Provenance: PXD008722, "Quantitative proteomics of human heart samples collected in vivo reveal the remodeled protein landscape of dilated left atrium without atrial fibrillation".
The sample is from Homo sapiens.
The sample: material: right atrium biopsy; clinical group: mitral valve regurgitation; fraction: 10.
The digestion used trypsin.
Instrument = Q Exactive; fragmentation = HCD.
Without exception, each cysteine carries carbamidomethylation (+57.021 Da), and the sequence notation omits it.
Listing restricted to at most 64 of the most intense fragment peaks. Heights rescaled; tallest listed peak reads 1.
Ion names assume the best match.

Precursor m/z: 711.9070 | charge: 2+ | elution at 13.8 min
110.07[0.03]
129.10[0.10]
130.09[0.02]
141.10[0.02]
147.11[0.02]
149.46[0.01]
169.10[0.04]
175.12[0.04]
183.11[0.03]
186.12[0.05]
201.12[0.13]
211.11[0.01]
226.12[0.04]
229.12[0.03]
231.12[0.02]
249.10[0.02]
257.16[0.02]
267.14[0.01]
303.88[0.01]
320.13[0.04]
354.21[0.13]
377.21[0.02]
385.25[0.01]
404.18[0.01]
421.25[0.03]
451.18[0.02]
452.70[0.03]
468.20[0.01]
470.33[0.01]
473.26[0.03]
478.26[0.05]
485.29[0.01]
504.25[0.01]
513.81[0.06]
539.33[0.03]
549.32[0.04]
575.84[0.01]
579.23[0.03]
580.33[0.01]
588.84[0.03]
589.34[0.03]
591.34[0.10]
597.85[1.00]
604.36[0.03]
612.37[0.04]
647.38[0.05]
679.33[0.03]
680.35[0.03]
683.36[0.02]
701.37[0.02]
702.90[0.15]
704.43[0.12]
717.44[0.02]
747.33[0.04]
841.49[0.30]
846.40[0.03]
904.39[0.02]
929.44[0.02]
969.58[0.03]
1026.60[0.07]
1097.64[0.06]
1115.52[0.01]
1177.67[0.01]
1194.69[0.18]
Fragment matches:
175.12: y1 +R
377.21: y3 +TT
478.26: y4 +T
591.34: y5 +I
704.43: y6 +I
841.49: y7 +H
421.25: y7^2
969.58: y8 +K
485.29: y8^2
1026.60: y9 +G
513.81: y9^2
1097.64: y10 +A
549.32: y10^2
1194.69: y11 +P
597.85: y11^2
647.38: y12^2 +V
229.12: b2 +EV
1177.67: y11-NH3
588.84: y11-H2O^2
589.34: y11-NH3^2
211.11: b2-H2O
701.37: b7-H2O
201.12: a2
702.90: precursor-H2O^2
141.10: internal PA-CO
169.10: internal PA
186.12: internal GK
226.12: internal PAG
257.16: internal AGK
354.21: internal PAGK
604.36: internal PAGKHI
110.07: H immonium
Match: EVPAGKHIITTTR (prob. 0.99)
PTMs: none; Monoisotopic mass: 1421.7991 Da; Precursor error: +0.3 ppm; Intensity explained: 80%; Source protein: 3'(2'),5'-bisphosphate nucleotidase 1 (BPNT1, O95861); Protein positions: 184-196; Protein's organism: Homo sapiens; Measured neutral mass: 1421.799 Da; Order not fixed by the main ion series: none